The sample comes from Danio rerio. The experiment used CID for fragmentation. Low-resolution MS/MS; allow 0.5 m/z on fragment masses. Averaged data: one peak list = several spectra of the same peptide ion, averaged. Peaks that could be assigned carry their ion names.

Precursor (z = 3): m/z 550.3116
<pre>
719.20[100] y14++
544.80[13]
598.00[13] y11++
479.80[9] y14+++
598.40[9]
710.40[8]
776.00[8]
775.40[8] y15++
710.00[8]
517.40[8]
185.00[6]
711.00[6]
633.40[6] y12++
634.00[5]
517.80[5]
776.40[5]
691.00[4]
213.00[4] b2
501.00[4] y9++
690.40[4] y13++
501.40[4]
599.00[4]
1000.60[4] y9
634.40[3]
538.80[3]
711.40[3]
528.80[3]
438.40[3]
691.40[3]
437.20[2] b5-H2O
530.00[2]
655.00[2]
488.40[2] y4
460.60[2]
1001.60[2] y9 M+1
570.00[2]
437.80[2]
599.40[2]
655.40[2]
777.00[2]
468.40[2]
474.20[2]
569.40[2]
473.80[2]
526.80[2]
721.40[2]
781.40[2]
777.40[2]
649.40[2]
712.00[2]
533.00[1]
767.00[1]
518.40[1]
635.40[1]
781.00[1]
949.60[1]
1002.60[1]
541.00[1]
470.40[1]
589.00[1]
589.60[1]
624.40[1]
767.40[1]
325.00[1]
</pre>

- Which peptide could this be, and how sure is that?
  VLGNAGHPSSLKPIMK [99%]

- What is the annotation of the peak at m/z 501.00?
  For m/z 501.00, the assignment is y9++: the last 9 residues (PSSLKPIMK), charge 2+.

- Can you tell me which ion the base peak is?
  m/z 719.20 is labelled y14++, which refers to the last 14 residues (GNAGHPSSLKPIMK), charge 2+.